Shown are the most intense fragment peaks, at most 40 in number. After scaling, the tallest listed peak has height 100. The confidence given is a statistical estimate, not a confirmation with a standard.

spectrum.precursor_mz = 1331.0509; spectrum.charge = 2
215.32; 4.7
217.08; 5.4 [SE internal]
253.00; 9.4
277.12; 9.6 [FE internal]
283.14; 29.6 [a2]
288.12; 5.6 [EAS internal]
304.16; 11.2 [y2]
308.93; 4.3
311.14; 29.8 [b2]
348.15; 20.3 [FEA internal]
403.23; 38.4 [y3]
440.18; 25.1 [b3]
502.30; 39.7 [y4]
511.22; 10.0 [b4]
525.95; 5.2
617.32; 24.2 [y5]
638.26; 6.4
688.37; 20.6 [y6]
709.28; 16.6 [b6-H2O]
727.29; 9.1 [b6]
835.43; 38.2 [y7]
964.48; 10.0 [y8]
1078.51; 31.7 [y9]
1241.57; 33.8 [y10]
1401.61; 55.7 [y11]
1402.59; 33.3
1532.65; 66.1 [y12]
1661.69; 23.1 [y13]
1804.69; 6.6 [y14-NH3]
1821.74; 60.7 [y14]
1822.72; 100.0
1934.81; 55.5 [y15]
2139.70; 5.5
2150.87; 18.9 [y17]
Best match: YFEASEIC[Carbamidomethyl]EMC[Carbamidomethyl]YNEFADVVER (very high)
Modifications: carbamidomethylation on C8 and carbamidomethylation on C11
Chemical formula: C115H165N27O40S3
Monoisotopic mass: 2660.0869 Da
Precursor error: +0.1 ppm
Intensity explained: 80%
Cleavages seen: 17 of 20
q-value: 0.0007
From protein: ADF-H domain-containing protein (NEMVEDRAFT_v1g236760, A7RYS8)
Precursor neutral mass: 2660.087 Da
Residues the ladder does not order: Y1-F2, S5-E6, E20-R21

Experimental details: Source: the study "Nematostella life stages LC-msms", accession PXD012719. The sample comes from Nematostella vectensis. Enzyme: trypsin. Instrument = Q Exactive. These are deconvoluted peaks, so an ion of higher charge, the precursor included, can appear at its 1+ m/z.